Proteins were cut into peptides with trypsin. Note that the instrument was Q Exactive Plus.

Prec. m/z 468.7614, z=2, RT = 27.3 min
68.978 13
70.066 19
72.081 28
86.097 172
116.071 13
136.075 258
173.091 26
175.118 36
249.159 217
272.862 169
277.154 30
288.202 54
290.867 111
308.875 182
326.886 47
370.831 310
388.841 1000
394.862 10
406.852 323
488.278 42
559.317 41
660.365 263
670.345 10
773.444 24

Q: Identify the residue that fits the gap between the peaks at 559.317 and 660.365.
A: Subtraction gives 101.048, which matches the residue mass of threonine (T) (101.048).

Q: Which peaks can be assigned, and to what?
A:
ion	m/z
Imm-L/I	86.097
Imm-Y	136.075
y1	175.118
a2	249.159
b2	277.154
y2	288.202
y4	488.278
y5	559.317
y6	660.365
y7	773.444

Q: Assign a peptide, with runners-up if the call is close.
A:
1. YITAAELR (prob. 0.99)